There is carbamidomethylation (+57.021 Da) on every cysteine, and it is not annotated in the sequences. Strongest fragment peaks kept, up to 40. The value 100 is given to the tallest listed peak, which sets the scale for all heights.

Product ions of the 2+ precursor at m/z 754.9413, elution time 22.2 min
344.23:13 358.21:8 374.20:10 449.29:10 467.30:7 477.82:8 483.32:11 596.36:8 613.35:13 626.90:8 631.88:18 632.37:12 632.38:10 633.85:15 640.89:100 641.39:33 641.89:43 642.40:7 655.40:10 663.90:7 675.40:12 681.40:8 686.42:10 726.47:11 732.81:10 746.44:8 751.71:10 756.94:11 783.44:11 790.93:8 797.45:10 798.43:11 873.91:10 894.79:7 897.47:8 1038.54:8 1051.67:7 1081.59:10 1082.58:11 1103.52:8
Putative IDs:
- ALNGKEVAAQVKAPL, probability 90%
PTMs: none; Chemical formula: C67H117N19O20; Calculated mass: 1507.8722 Da; Mass error: -2.8 ppm; Bond coverage: 6 of 14; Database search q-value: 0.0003; Taxon: Homo sapiens; Specificity: one end was not made by the enzyme; Residues the ladder does not order: A1-E6, Q10-V11, K12-A13, P14-L15
Fragment ions: 467.30 (b5-NH3) | 596.36 (b6-NH3) | 613.35 (b6) | 640.89 (b13^2) | 655.40 (y6) | 726.47 (y7) | 783.44 (b8) | 797.45 (y8) | 1081.59 (b11)

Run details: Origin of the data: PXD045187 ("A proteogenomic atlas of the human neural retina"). Source organism: Homo sapiens. Conditions of this sample: material: neural retina; clinical group: healthy (no visual impairment). Protein cleavage by chymotrypsin. The instrument was timsTOF Pro 2. Low-resolution MS/MS; allow 0.5 m/z on fragment masses.